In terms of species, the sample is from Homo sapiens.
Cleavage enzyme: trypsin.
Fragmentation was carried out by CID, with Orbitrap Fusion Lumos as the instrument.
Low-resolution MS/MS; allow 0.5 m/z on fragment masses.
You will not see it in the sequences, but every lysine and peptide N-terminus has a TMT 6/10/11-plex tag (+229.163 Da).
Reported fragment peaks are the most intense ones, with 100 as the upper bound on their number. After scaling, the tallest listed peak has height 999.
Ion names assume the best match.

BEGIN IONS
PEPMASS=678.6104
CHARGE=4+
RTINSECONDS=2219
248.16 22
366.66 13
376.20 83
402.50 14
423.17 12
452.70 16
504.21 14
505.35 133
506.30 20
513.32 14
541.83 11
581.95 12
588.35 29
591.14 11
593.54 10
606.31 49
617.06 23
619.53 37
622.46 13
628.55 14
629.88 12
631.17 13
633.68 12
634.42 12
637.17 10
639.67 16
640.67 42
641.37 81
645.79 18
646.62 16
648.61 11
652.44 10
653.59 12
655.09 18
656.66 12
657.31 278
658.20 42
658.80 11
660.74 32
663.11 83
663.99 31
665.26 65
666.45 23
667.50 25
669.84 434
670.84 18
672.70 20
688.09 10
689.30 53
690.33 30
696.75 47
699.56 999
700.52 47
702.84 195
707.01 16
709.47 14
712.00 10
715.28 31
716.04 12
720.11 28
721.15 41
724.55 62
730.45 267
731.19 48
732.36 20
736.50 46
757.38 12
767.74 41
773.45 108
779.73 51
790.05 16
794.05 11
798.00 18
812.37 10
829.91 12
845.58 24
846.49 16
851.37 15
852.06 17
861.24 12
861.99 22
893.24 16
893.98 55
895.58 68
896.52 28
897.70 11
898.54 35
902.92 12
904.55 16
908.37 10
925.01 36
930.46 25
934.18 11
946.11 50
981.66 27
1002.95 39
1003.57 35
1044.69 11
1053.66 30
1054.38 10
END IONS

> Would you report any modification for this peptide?
Yes. To report: oxidation on M8.

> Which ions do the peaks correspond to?
376.20 -> y1; 505.35 -> y2; 506.30 -> y2+i; 588.35 -> y3-18; 606.31 -> y3; 845.58 -> b5; 846.49 -> b5+i; 895.58 -> b13^2; 946.11 -> b14^2; 1002.95 -> b15^2; 1053.66 -> b16^2

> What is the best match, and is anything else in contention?
QNFLLFDM(ox)TTHPVTNTTEK
Match confidence: 0.99

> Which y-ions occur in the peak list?
y1, y2 and y3.

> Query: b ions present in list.
b5, b13, b14, b15 and b16.